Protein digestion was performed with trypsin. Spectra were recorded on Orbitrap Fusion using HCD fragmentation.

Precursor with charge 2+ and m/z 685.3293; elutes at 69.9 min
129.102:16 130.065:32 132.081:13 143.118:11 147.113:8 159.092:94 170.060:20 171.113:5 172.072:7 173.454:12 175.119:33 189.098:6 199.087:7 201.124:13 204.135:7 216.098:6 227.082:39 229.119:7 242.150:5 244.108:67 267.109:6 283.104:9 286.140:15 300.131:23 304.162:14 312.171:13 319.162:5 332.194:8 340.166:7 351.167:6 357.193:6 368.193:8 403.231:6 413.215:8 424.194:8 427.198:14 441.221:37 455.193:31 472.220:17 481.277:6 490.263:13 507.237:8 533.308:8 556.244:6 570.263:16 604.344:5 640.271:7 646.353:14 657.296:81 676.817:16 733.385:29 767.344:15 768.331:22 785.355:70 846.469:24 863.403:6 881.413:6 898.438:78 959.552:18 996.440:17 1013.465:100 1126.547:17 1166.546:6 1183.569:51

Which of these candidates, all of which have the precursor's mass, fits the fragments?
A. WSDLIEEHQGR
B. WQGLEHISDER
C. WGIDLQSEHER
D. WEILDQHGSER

Choose C, WGIDLQSEHER.

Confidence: confident
Peaks accounted for: 143.118 = internal-GI-CO; 159.092 = imm(W); 171.113 = internal-GI; 175.119 = y1; 201.124 = internal-ID-CO; 216.098 = internal-QS; 229.119 = internal-ID; 242.150 = internal-LQ; 244.108 = b2; 267.109 = internal-EH; 286.140 = internal-GID; 304.162 = y2; 357.193 = b3; 424.194 = y3-NH3; 441.221 = y3; 472.220 = b4; 507.237 = y8++; 570.263 = y4; 640.271 = y5-NH3; 657.296 = y5; 676.817 = p-NH3++; 767.344 = y6-H2O; 768.331 = y6-NH3; 785.355 = y6; 881.413 = y7-NH3; 898.438 = y7; 996.440 = y8-NH3; 1013.465 = y8; 1126.547 = y9; 1166.546 = y10-NH3; 1183.569 = y10